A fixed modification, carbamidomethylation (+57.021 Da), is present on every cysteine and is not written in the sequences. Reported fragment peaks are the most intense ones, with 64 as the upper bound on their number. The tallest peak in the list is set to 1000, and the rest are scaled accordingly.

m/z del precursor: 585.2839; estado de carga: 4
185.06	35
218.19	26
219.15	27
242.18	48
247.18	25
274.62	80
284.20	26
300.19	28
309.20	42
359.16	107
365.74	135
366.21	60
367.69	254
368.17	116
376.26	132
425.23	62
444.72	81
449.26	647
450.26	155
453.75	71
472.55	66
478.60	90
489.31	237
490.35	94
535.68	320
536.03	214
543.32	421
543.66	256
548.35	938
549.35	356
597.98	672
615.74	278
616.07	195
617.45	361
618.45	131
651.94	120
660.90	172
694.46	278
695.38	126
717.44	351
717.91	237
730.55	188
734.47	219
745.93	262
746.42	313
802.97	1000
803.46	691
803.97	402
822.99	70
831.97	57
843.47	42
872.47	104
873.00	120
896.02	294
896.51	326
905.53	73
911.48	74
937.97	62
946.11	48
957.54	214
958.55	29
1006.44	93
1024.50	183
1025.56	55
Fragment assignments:
ion	m/z
y(2)	218.19
y(4)	449.26
y(5)	548.35
y(5) 2+	274.62
y(6)	734.47
y(6) 2+	367.69
y(8)	905.53
y(14) 2+	822.99
y(16) 2+	937.97
b(6)	694.46
b(10) 2+	617.45
b(11) 2+	660.90
b(12) 2+	717.44
b(13) 2+	745.93
b(14) 2+	802.97
b(15) 2+	896.02
b(15) 3+	597.98
b(11)-H2O 2+	651.94
b(14) 3+ or b(9) 2+	535.68
y(4) isotope	450.26
y(5) isotope	549.35
b(6) isotope	695.38
Peptide call: RHGLDN(+0.98)YRGYSLGNWVCAAK (95%)
Modifications: deamidation on N6; Formula: C102H152N32O30S; Calculated monoisotopic mass: 2337.1073 Da; Precursor mass error: -0.3 ppm; Backbone bonds with an ion: 10 of 19; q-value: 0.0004; Protein: Lysozyme C (LYZ, P00698); Taxon: Gallus gallus; Measured neutral mass: 2337.106 Da; Stretches of unproven order: R1-L4, D5-N6, Y7-Y10, C17-A18, A19-K20

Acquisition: The sample was prepared from Acidithiobacillus caldus. Conditions of this sample: material: planktonic cells. Proteolysis: trypsin. MS instrument: LTQ Orbitrap Elite. Fragments were measured at unit resolution, so match them within 0.5 m/z.